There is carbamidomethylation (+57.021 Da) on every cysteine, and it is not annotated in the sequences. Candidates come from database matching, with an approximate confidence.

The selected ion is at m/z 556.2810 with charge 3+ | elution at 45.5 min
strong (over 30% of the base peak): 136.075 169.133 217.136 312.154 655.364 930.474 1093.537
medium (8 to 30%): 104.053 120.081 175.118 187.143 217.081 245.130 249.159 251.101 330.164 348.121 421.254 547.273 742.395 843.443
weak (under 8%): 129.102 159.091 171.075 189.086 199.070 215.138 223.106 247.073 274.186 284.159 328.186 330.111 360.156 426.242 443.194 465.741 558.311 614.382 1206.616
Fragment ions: 175.118 (y1 +R) | 274.186 (y2 +V) | 421.254 (y3 +F) | 558.311 (y4 +H) | 655.364 (y5 +P) | 328.186 (y5 2+) | 742.395 (y6 +S) | 843.443 (y7 +T) | 930.474 (y8 +S) | 465.741 (y8 2+) | 1093.537 (y9 +Y) | 547.273 (y9 2+) | 1206.616 (y10 +L) | 245.130 (b2 +LM) | 360.156 (b3 +D) | 443.194 (b4-H2O) | 217.136 (a2) | 171.075 (int. ST-H2O) | 187.143 (int. TL-CO) | 189.086 (int. ST) | 199.070 (int. DT-H2O) | 215.138 (int. TL) | 217.081 (int. DT) | 223.106 (int. YS-CO) | 247.073 (int. MD) | 251.101 (int. YS) | 312.154 (int. DTL-H2O) | 330.111 (int. MDT-H2O) | 330.164 (int. DTL) | 348.121 (int. MDT) | 104.053 (Imm-M) | 120.081 (Imm-F) | 136.075 (Imm-Y)
Candidate: LMDTLYSTSPHFVR
Assignment confidence: very high, 99%
Next best: none
PTMs: none | Chemical formula: C75H115N19O22S | Precursor error: +1.6 ppm | Share of listed intensity explained: 81% | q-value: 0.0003 | From protein: Myosin heavy chain, striated muscle-like isoform X1 (LOC116299520, A0A6P8IE54) | Precursor neutral mass: 1665.821 Da

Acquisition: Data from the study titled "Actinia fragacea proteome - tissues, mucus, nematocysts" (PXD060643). Origin (species): Actinia fragacea. Proteolysis was carried out with trypsin. MS/MS acquired on Q Exactive HF.